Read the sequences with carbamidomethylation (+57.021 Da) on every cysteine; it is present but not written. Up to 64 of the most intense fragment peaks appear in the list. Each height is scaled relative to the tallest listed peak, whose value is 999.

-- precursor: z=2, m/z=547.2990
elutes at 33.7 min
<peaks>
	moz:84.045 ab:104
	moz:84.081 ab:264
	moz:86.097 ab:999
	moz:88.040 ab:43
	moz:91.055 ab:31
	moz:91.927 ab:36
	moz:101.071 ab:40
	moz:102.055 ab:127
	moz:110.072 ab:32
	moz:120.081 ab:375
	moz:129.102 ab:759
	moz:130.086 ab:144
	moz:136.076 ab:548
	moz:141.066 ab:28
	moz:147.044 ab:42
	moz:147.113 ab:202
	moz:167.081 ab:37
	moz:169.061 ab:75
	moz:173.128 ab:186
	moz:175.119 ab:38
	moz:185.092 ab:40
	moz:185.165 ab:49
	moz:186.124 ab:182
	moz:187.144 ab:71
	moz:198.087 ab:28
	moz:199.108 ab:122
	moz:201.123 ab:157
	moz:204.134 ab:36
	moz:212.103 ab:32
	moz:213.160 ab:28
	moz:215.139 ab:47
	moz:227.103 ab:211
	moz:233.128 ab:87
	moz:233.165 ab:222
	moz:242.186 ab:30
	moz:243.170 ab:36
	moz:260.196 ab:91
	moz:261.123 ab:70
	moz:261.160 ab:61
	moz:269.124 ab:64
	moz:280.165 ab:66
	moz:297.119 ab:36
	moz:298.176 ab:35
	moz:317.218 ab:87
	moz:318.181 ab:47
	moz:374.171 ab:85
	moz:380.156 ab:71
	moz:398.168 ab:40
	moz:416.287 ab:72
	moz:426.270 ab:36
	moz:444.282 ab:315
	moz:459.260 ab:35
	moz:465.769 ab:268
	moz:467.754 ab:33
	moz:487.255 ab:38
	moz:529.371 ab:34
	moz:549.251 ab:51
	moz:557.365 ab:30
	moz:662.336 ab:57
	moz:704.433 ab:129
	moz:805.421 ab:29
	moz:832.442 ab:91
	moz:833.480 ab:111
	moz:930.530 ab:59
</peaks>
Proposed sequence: YPEFIPSLK
Conf.: 0.99
Elemental formula: C54H80N10O14
Calculated mass: 1092.5855 Da
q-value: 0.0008
Protein match: Polyketide cyclase/dehydrase superfamily (COPRO5265_0653, B5Y8A5)
Residues: 26-34
Species: Coprothermobacter proteolyticus
Fragment ions: y1 +K at 147.113, y2 +L at 260.196, y4 +PS at 444.282, y5 +I at 557.365, y6 +F at 704.433, y7 +E at 833.480, y8 +P at 930.530, y8++ at 465.769, b2 +YP at 261.123, y1-H2O at 129.102, y1-NH3 at 130.086, y2-H2O at 242.186, y2-NH3 at 243.170, y4-H2O at 426.270, a2 at 233.128, PS-H2O internal at 167.081, SL-CO internal at 173.128, PS internal at 185.092, PE-CO internal at 199.108, SL internal at 201.123, PE internal at 227.103, FI-CO internal at 233.165, FI internal at 261.160, IPS-H2O internal at 280.165, IPS internal at 298.176, PEF internal at 374.171, PEFI internal at 487.255, imm(E-H2O) at 84.045, imm(K-NH3) at 84.081, imm(L/I) at 86.097, imm(E) at 102.055, imm(F) at 120.081, imm(Y) at 136.076

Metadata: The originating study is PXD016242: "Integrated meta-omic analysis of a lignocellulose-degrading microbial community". Digestion was done with trypsin. Which instrument and fragmentation? Q Exactive and HCD.